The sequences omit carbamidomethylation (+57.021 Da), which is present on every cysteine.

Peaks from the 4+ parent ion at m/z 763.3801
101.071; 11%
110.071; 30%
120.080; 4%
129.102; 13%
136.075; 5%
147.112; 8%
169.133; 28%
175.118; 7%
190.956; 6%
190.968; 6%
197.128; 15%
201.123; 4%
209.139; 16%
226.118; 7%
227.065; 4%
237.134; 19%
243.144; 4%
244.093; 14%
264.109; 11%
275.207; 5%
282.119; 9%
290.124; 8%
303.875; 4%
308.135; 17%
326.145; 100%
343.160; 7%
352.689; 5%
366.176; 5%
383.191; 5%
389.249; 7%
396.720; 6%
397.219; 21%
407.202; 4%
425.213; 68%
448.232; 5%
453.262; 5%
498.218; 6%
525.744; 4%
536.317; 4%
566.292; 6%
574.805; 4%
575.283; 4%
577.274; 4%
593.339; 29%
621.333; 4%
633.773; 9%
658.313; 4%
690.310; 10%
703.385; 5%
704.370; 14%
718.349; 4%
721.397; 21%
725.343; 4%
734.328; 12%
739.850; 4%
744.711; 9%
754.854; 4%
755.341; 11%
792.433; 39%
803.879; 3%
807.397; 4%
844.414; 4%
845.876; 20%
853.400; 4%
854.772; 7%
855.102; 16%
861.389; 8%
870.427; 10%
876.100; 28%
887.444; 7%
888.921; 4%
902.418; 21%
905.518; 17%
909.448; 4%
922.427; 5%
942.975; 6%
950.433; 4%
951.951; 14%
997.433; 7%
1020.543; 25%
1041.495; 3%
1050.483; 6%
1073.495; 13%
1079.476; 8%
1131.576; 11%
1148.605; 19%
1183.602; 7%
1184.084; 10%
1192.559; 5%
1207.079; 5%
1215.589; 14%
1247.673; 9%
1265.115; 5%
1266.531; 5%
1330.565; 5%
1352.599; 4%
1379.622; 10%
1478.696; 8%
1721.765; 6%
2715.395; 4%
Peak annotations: 147.112 -> y1 +K, 275.207 -> y2 +K, 389.249 -> y3 +N, 536.317 -> y4 +F, 593.339 -> y5 +G, 721.397 -> y6 +Q, 792.433 -> y7 +A, 396.720 -> y7++, 905.518 -> y8 +L, 453.262 -> y8++, 1020.543 -> y9 +D, 1148.605 -> y10 +Q, 574.805 -> y10++, 1247.673 -> y11 +V, 887.444 -> y15++, 1215.589 -> y21++, 1265.115 -> y22++ +V, 876.100 -> y23+++ +P, 326.145 -> b3 +STH, 425.213 -> b4 +V, 621.333 -> b6 +PV, 807.397 -> b8 +GE, 922.427 -> b9 +D, 1050.483 -> b10 +Q, 525.744 -> b10++, 575.283 -> b11++ +V, 845.876 -> b15++, 902.418 -> b16++ +L, 951.951 -> b17++ +V, 1073.495 -> b19++ +QD, 129.102 -> y1-H2O, 704.370 -> y6-NH3, 352.689 -> y6-NH3++, 1131.576 -> y10-NH3, 566.292 -> y10-NH3++, 1207.079 -> y21-NH3++, 308.135 -> b3-H2O, 407.202 -> b4-H2O, 397.219 -> a4, 169.133 -> internal-VP-CO, 197.128 -> internal-VP, 209.139 -> internal-HV-CO, 237.134 -> internal-HV, 243.144 -> internal-NK, 244.093 -> internal-DQ, 343.160 -> internal-DQV, 383.191 -> internal-PVGE, 498.218 -> internal-PVGED, 101.071 -> imm Q, 110.071 -> imm H, 120.080 -> imm F
Likeliest peptide: STHVPVGEDQVQHM[+15.9949]ELVQDLAQGFNKK [secure, 99%]
Molecular formula: C131H208N38O44S
Source protein: Tryptophan--tRNA ligase, mitochondrial (WARS2, Q9UGM6)
Protein's organism: Homo sapiens
Precursor neutral mass: 3049.491 Da

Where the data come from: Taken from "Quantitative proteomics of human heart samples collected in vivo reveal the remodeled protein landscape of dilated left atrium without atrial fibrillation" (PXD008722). Origin (species): Homo sapiens. Recorded for this sample: material: right atrium biopsy; clinical group: mitral valve regurgitation; fraction: 11. The sample was digested using trypsin. For these measurements the instrument was Q Exactive and fragmentation was done by HCD.